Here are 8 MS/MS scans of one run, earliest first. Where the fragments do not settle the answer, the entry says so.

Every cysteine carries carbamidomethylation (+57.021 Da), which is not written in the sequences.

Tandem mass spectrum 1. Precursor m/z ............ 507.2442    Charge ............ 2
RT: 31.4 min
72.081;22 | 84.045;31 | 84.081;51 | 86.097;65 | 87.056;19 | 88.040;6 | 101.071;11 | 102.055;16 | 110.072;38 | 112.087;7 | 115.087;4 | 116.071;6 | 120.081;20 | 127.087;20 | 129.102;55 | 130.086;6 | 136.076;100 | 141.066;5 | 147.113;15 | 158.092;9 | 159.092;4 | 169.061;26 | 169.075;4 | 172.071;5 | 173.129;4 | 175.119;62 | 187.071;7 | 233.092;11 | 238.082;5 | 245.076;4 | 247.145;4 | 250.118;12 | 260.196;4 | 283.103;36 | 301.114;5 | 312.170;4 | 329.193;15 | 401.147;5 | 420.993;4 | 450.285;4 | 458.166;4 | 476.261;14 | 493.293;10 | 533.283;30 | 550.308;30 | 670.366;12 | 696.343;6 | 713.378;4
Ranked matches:
* EGNYGFK[+43.0058]R	very likely, 90%
Protein: proteasome endopeptidase complex (DPMN_149697, A0A9D4J2N7)
Taxon: Dreissena polymorpha
Order not fixed by the main ion series: E1-G2, F6-K7
Peaks accounted for:
72.081;22 (none) | 84.045;31 (E-H2O immonium) | 84.081;51 (none) | 86.097;65 (none) | 87.056;19 (N immonium) | 88.040;6 (none) | 101.071;11 (none) | 102.055;16 (a1) | 110.072;38 (none) | 112.087;7 (R-NH3 immonium) | 115.087;4 (none) | 116.071;6 (none) | 120.081;20 (F immonium) | 127.087;20 (none) | 129.102;55 (none) | 130.086;6 (none) | 136.076;100 (Y immonium) | 141.066;5 (none) | 147.113;15 (none) | 158.092;9 (y1-NH3) | 159.092;4 (none) | 169.061;26 (b2-H2O) | 169.075;4 (none) | 172.071;5 (int. GN) | 173.129;4 (none) | 175.119;62 (y1) | 187.071;7 (b2) | 233.092;11 (none) | 238.082;5 (none) | 245.076;4 (none) | 247.145;4 (none) | 250.118;12 (none) | 260.196;4 (none) | 283.103;36 (b3-H2O) | 301.114;5 (b3) | 312.170;4 (none) | 329.193;15 (y2-NH3) | 401.147;5 (none) | 420.993;4 (none) | 450.285;4 (none) | 458.166;4 (none) | 476.261;14 (y3-NH3) | 493.293;10 (y3) | 533.283;30 (y4-NH3) | 550.308;30 (y4) | 670.366;12 (none) | 696.343;6 (y5-NH3) | 713.378;4 (y5)

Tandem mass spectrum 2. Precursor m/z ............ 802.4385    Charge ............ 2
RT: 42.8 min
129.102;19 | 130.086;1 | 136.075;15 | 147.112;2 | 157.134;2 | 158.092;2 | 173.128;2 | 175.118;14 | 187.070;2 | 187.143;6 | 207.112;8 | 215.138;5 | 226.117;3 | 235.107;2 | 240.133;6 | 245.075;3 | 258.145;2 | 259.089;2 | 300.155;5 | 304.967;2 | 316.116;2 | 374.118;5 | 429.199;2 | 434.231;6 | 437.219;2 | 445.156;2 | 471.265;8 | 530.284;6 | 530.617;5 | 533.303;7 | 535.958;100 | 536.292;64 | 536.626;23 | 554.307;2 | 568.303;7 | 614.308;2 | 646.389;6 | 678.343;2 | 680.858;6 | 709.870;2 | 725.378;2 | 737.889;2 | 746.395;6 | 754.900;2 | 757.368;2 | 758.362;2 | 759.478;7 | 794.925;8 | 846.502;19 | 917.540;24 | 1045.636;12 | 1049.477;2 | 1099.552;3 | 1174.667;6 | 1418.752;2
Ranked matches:
* IADEEKASLIVTGTR selected as M+1	near certain, 99%
Protein: UspA domain-containing protein (DPMN_118415, A0A9D4JLN6)
Taxon: Dreissena polymorpha
Order not fixed by the main ion series: I1-A2, T12-T14
Peaks accounted for:
129.102;19 (none) | 130.086;1 (none) | 136.075;15 (none) | 147.112;2 (none) | 157.134;2 (a2) | 158.092;2 (y1-NH3) | 173.128;2 (none) | 175.118;14 (y1) | 187.070;2 (none) | 187.143;6 (none) | 207.112;8 (none) | 215.138;5 (none) | 226.117;3 (none) | 235.107;2 (none) | 240.133;6 (int. VTG-H2O) | 245.075;3 (none) | 258.145;2 (int. VTG) | 259.089;2 (none) | 300.155;5 (b3) | 304.967;2 (none) | 316.116;2 (int. ADE) | 374.118;5 (int. DEE) | 429.199;2 (b4) | 434.231;6 (y4) | 437.219;2 (none) | 445.156;2 (int. ADEE) | 471.265;8 (none) | 530.284;6 (none) | 530.617;5 (none) | 533.303;7 (y5) | 535.958;100 (none) | 536.292;64 (none) | 536.626;23 (none) | 554.307;2 (none) | 568.303;7 (none) | 614.308;2 (none) | 646.389;6 (y6) | 678.343;2 (none) | 680.858;6 (none) | 709.870;2 (y13^2) | 725.378;2 (none) | 737.889;2 (none) | 746.395;6 (none) | 754.900;2 (none) | 757.368;2 (b7) | 758.362;2 (none) | 759.478;7 (y7) | 794.925;8 (none) | 846.502;19 (y8) | 917.540;24 (y9) | 1045.636;12 (y10) | 1049.477;2 (none) | 1099.552;3 (none) | 1174.667;6 (y11) | 1418.752;2 (y13)

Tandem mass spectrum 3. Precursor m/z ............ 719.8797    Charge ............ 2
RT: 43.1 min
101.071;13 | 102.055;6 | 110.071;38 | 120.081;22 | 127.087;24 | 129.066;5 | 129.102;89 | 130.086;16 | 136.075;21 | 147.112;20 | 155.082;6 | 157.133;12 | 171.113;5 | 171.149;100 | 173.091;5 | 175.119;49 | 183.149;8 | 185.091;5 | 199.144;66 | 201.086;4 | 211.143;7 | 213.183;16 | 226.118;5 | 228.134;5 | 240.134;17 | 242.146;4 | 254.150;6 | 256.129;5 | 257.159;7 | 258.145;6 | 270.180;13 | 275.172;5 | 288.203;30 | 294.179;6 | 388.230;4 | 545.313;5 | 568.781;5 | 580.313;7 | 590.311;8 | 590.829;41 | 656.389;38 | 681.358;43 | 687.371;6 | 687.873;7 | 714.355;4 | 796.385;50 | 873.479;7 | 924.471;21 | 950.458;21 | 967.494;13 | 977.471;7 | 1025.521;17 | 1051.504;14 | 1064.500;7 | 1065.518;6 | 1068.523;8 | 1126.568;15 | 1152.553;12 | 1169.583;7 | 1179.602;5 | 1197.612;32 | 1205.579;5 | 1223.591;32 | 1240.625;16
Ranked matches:
* VVATTK[+43.0058]DTYELR	very likely, 90%
Protein: Large ribosomal subunit protein eL22 (DPMN_129218, A0A9D4K0B8)
Taxon: Dreissena polymorpha
Order not fixed by the main ion series: Y9-E10
Peaks accounted for:
101.071;13 (none) | 102.055;6 (E immonium) | 110.071;38 (none) | 120.081;22 (none) | 127.087;24 (none) | 129.066;5 (none) | 129.102;89 (none) | 130.086;16 (none) | 136.075;21 (Y immonium) | 147.112;20 (none) | 155.082;6 (int. AT-H2O) | 157.133;12 (none) | 171.113;5 (int. VA) | 171.149;100 (a2) | 173.091;5 (int. AT) | 175.119;49 (y1) | 183.149;8 (none) | 185.091;5 (none) | 199.144;66 (b2) | 201.086;4 (none) | 211.143;7 (none) | 213.183;16 (none) | 226.118;5 (none) | 228.134;5 (none) | 240.134;17 (none) | 242.146;4 (none) | 254.150;6 (none) | 256.129;5 (none) | 257.159;7 (none) | 258.145;6 (none) | 270.180;13 (b3) | 275.172;5 (none) | 288.203;30 (y2) | 294.179;6 (none) | 388.230;4 (none) | 545.313;5 (none) | 568.781;5 (none) | 580.313;7 (y4) | 590.311;8 (none) | 590.829;41 (none) | 656.389;38 (none) | 681.358;43 (y5) | 687.371;6 (none) | 687.873;7 (none) | 714.355;4 (none) | 796.385;50 (y6) | 873.479;7 (none) | 924.471;21 (none) | 950.458;21 (y7-NH3) | 967.494;13 (y7) | 977.471;7 (none) | 1025.521;17 (none) | 1051.504;14 (y8-NH3) | 1064.500;7 (none) | 1065.518;6 (none) | 1068.523;8 (y8) | 1126.568;15 (none) | 1152.553;12 (y9-NH3) | 1169.583;7 (y9) | 1179.602;5 (none) | 1197.612;32 (none) | 1205.579;5 (none) | 1223.591;32 (y10-NH3) | 1240.625;16 (y10)

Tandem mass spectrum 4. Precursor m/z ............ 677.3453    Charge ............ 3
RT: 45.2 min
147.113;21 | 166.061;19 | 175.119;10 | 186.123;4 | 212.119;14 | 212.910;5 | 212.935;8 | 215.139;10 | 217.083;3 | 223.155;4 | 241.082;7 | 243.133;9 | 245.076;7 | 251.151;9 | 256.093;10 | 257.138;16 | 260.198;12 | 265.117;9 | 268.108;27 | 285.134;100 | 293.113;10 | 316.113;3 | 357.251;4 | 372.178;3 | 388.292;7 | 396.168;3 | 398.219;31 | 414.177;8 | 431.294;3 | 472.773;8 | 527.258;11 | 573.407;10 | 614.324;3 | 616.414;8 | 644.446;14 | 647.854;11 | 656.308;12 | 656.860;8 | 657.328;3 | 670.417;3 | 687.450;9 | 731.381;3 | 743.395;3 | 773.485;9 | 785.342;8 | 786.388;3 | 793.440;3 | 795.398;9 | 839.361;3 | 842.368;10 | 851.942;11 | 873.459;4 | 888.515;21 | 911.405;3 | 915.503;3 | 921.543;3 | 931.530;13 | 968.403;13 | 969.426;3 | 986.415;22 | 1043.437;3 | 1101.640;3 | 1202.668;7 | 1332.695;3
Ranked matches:
* FHLEEEGSGLDEAGK[+43.0058]KIK	long shot, 25%
* FHLEEEGSGLDEAGKK[+43.0058]IK	long shot, 10%
The fragments leave the site open.
Peaks accounted for, taking the likeliest candidate:
147.113;21 (y1) | 166.061;19 (none) | 175.119;10 (none) | 186.123;4 (none) | 212.119;14 (none) | 212.910;5 (none) | 212.935;8 (none) | 215.139;10 (int. LE-CO) | 217.083;3 (int. DE-CO) | 223.155;4 (int. HL-CO) | 241.082;7 (none) | 243.133;9 (int. LE) | 245.076;7 (int. DE) | 251.151;9 (int. HL) | 256.093;10 (none) | 257.138;16 (a2) | 260.198;12 (y2) | 265.117;9 (none) | 268.108;27 (none) | 285.134;100 (b2) | 293.113;10 (none) | 316.113;3 (int. EEG) | 357.251;4 (none) | 372.178;3 (int. LEE) | 388.292;7 (y3) | 396.168;3 (none) | 398.219;31 (b3) | 414.177;8 (none) | 431.294;3 (none) | 472.773;8 (none) | 527.258;11 (b4) | 573.407;10 (none) | 614.324;3 (none) | 616.414;8 (y5) | 644.446;14 (none) | 647.854;11 (none) | 656.308;12 (b5) | 656.860;8 (none) | 657.328;3 (none) | 670.417;3 (y6-NH3) | 687.450;9 (y6) | 731.381;3 (none) | 743.395;3 (y14-H2O^2) | 773.485;9 (none) | 785.342;8 (b6) | 786.388;3 (none) | 793.440;3 (none) | 795.398;9 (none) | 839.361;3 (none) | 842.368;10 (b7) | 851.942;11 (none) | 873.459;4 (y16^2) | 888.515;21 (none) | 911.405;3 (b8-H2O) | 915.503;3 (none) | 921.543;3 (none) | 931.530;13 (y8) | 968.403;13 (b9-H2O) | 969.426;3 (none) | 986.415;22 (b9) | 1043.437;3 (none) | 1101.640;3 (y10) | 1202.668;7 (none) | 1332.695;3 (none)

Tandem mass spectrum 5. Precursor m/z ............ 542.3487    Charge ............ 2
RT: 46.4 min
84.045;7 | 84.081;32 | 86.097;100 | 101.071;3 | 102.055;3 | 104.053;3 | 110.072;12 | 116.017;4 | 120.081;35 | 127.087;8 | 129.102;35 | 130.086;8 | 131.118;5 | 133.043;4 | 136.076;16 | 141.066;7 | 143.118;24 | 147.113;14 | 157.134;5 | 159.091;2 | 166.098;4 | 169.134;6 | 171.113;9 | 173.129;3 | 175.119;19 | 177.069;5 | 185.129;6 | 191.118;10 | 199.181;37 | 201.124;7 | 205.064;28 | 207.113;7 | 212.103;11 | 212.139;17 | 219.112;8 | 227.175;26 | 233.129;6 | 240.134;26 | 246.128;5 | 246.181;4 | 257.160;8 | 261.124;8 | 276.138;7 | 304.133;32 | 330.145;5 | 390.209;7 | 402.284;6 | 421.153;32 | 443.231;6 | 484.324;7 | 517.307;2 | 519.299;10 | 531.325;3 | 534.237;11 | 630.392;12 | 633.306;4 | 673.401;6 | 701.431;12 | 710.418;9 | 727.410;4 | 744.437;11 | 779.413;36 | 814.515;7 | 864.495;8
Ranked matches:
* LLIAVQK[+43.0058]QK	toss-up, 45%
* [+43.0058]-LLIAVQKQK	long shot, 10%
The fragments leave the site open.
Peaks accounted for, taking the likeliest candidate:
84.045;7 (Q-NH3 immonium) | 84.081;32 (K-NH3 immonium) | 86.097;100 (L/I immonium) | 101.071;3 (Q immonium) | 102.055;3 (none) | 104.053;3 (none) | 110.072;12 (none) | 116.017;4 (none) | 120.081;35 (none) | 127.087;8 (none) | 129.102;35 (y1-H2O) | 130.086;8 (y1-NH3) | 131.118;5 (none) | 133.043;4 (none) | 136.076;16 (none) | 141.066;7 (none) | 143.118;24 (none) | 147.113;14 (y1) | 157.134;5 (none) | 159.091;2 (none) | 166.098;4 (none) | 169.134;6 (none) | 171.113;9 (none) | 173.129;3 (none) | 175.119;19 (none) | 177.069;5 (none) | 185.129;6 (none) | 191.118;10 (none) | 199.181;37 (a2) | 201.124;7 (none) | 205.064;28 (none) | 207.113;7 (none) | 212.103;11 (none) | 212.139;17 (none) | 219.112;8 (none) | 227.175;26 (b2) | 233.129;6 (none) | 240.134;26 (none) | 246.128;5 (none) | 246.181;4 (none) | 257.160;8 (y2-H2O) | 261.124;8 (none) | 276.138;7 (none) | 304.133;32 (none) | 330.145;5 (none) | 390.209;7 (none) | 402.284;6 (none) | 421.153;32 (none) | 443.231;6 (none) | 484.324;7 (none) | 517.307;2 (none) | 519.299;10 (none) | 531.325;3 (none) | 534.237;11 (none) | 630.392;12 (none) | 633.306;4 (none) | 673.401;6 (y5) | 701.431;12 (none) | 710.418;9 (none) | 727.410;4 (y6-NH3) | 744.437;11 (y6) | 779.413;36 (none) | 814.515;7 (none) | 864.495;8 (none)

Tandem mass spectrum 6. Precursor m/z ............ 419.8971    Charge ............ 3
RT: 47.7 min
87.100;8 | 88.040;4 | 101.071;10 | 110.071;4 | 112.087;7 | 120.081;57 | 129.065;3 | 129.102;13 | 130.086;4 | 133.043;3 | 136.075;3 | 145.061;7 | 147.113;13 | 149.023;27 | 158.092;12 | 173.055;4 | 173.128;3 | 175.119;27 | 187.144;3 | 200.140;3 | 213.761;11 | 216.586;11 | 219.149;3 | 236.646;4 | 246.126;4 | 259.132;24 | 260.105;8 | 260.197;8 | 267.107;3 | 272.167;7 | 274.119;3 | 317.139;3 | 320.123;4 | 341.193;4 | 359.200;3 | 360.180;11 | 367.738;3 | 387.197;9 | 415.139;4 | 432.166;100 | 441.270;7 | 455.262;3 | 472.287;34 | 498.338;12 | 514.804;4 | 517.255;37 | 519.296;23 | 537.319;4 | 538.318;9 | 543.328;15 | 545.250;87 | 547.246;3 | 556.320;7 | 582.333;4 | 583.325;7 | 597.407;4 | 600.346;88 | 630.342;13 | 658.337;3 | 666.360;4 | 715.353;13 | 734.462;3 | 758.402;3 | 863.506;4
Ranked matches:
* CRDIIGALT[-18.0106]TR	toss-up, 45%
* CRDIIGALTT[-18.0106]R	toss-up, 45%
The fragments leave the site open.
Protein: Uncharacterized protein (DPMN_037633, A0A9D4MFQ2)
Taxon: Dreissena polymorpha
Peaks accounted for, taking the likeliest candidate:
87.100;8 (none) | 88.040;4 (D immonium) | 101.071;10 (int. GA-CO) | 110.071;4 (none) | 112.087;7 (R-NH3 immonium) | 120.081;57 (none) | 129.065;3 (int. GA) | 129.102;13 (none) | 130.086;4 (none) | 133.043;3 (a1) | 136.075;3 (none) | 145.061;7 (none) | 147.113;13 (none) | 149.023;27 (none) | 158.092;12 (y1-NH3) | 173.055;4 (none) | 173.128;3 (none) | 175.119;27 (y1) | 187.144;3 (none) | 200.140;3 (none) | 213.761;11 (none) | 216.586;11 (b3^2) | 219.149;3 (none) | 236.646;4 (y4^2) | 246.126;4 (none) | 259.132;24 (none) | 260.105;8 (none) | 260.197;8 (none) | 267.107;3 (none) | 272.167;7 (y5^2) | 274.119;3 (none) | 317.139;3 (b2) | 320.123;4 (none) | 341.193;4 (y3-H2O) | 359.200;3 (y3) | 360.180;11 (none) | 367.738;3 (none) | 387.197;9 (none) | 415.139;4 (b3-NH3) | 432.166;100 (b3) | 441.270;7 (none) | 455.262;3 (y4-NH3) | 472.287;34 (y4) | 498.338;12 (none) | 514.804;4 (none) | 517.255;37 (a4) | 519.296;23 (none) | 537.319;4 (none) | 538.318;9 (none) | 543.328;15 (y5) | 545.250;87 (b4) | 547.246;3 (none) | 556.320;7 (none) | 582.333;4 (y6-H2O) | 583.325;7 (y6-NH3) | 597.407;4 (none) | 600.346;88 (y6) | 630.342;13 (a5) | 658.337;3 (b5) | 666.360;4 (none) | 715.353;13 (b6) | 734.462;3 (none) | 758.402;3 (none) | 863.506;4 (none)

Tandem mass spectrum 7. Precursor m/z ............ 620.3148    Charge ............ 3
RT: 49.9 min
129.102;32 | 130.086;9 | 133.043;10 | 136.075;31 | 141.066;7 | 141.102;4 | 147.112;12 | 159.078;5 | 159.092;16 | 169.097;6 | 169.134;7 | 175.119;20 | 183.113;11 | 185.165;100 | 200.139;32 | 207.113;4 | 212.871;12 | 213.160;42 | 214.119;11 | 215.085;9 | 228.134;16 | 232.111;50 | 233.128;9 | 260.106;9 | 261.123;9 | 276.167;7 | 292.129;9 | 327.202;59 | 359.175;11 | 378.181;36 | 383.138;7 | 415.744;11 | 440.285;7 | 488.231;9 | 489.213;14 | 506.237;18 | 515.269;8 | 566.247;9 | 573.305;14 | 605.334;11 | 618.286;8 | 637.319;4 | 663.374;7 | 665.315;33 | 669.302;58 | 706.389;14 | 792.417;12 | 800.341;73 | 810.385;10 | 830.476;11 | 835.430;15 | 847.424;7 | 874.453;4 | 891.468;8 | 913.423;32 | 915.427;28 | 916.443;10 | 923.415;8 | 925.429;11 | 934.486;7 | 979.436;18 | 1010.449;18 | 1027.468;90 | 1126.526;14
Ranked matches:
* AHGWNVPYVETSAK[+43.0058]TR	toss-up, 40%
Peaks accounted for:
129.102;32 (none) | 130.086;9 (none) | 133.043;10 (none) | 136.075;31 (Y immonium) | 141.066;7 (none) | 141.102;4 (none) | 147.112;12 (none) | 159.078;5 (none) | 159.092;16 (W immonium) | 169.097;6 (none) | 169.134;7 (none) | 175.119;20 (y1) | 183.113;11 (none) | 185.165;100 (none) | 200.139;32 (none) | 207.113;4 (none) | 212.871;12 (none) | 213.160;42 (none) | 214.119;11 (none) | 215.085;9 (none) | 228.134;16 (none) | 232.111;50 (none) | 233.128;9 (none) | 260.106;9 (none) | 261.123;9 (none) | 276.167;7 (y2) | 292.129;9 (none) | 327.202;59 (none) | 359.175;11 (none) | 378.181;36 (none) | 383.138;7 (none) | 415.744;11 (none) | 440.285;7 (none) | 488.231;9 (none) | 489.213;14 (none) | 506.237;18 (none) | 515.269;8 (none) | 566.247;9 (b5) | 573.305;14 (none) | 605.334;11 (y5) | 618.286;8 (none) | 637.319;4 (a6) | 663.374;7 (none) | 665.315;33 (b6) | 669.302;58 (none) | 706.389;14 (y6) | 792.417;12 (none) | 800.341;73 (none) | 810.385;10 (none) | 830.476;11 (none) | 835.430;15 (y7) | 847.424;7 (none) | 874.453;4 (none) | 891.468;8 (none) | 913.423;32 (none) | 915.427;28 (none) | 916.443;10 (none) | 923.415;8 (none) | 925.429;11 (b8) | 934.486;7 (y8) | 979.436;18 (none) | 1010.449;18 (none) | 1027.468;90 (none) | 1126.526;14 (none)

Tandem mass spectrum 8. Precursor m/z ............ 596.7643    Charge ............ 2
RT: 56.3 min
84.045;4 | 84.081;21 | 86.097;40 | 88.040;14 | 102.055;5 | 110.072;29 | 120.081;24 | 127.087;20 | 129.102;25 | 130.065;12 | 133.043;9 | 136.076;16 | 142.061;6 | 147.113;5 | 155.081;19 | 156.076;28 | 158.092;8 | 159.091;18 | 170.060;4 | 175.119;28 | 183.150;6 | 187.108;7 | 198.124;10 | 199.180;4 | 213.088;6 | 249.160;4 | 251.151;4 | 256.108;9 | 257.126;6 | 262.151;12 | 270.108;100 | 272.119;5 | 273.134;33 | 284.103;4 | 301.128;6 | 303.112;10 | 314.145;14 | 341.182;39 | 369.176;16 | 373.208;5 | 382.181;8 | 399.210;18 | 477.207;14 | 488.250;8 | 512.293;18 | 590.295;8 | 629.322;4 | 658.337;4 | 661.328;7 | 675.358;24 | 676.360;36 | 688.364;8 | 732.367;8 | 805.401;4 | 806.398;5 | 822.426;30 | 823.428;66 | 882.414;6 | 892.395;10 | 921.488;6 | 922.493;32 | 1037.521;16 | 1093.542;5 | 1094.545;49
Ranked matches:
* NWCAALYGTH	near certain, 99%
Protein: Uncharacterized protein (DPMN_101509, A0A9D4R964)
Taxon: Dreissena polymorpha
Order not fixed by the main ion series: N1-W2
Peaks accounted for:
84.045;4 (none) | 84.081;21 (none) | 86.097;40 (L/I immonium) | 88.040;14 (none) | 102.055;5 (none) | 110.072;29 (H immonium) | 120.081;24 (none) | 127.087;20 (none) | 129.102;25 (none) | 130.065;12 (none) | 133.043;9 (C(cam) immonium) | 136.076;16 (Y immonium) | 142.061;6 (none) | 147.113;5 (none) | 155.081;19 (none) | 156.076;28 (y1) | 158.092;8 (none) | 159.091;18 (W immonium) | 170.060;4 (none) | 175.119;28 (none) | 183.150;6 (none) | 187.108;7 (none) | 198.124;10 (none) | 199.180;4 (none) | 213.088;6 (none) | 249.160;4 (none) | 251.151;4 (none) | 256.108;9 (none) | 257.126;6 (y2) | 262.151;12 (none) | 270.108;100 (none) | 272.119;5 (none) | 273.134;33 (a2) | 284.103;4 (b2-NH3) | 301.128;6 (b2) | 303.112;10 (int. CAA) | 314.145;14 (y3) | 341.182;39 (none) | 369.176;16 (none) | 373.208;5 (none) | 382.181;8 (none) | 399.210;18 (none) | 477.207;14 (y4) | 488.250;8 (none) | 512.293;18 (none) | 590.295;8 (y5) | 629.322;4 (none) | 658.337;4 (none) | 661.328;7 (y6) | 675.358;24 (none) | 676.360;36 (none) | 688.364;8 (none) | 732.367;8 (y7) | 805.401;4 (none) | 806.398;5 (none) | 822.426;30 (none) | 823.428;66 (none) | 882.414;6 (none) | 892.395;10 (y8) | 921.488;6 (none) | 922.493;32 (none) | 1037.521;16 (none) | 1093.542;5 (none) | 1094.545;49 (none)

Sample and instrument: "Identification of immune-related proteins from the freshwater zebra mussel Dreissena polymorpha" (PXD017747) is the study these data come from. The sample originates from Dreissena polymorpha. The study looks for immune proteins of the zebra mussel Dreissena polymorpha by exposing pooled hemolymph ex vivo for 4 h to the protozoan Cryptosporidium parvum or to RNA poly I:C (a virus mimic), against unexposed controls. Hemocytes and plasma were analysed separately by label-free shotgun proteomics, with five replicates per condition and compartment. Digestion of the proteins employed trypsin. Run on Q Exactive HF.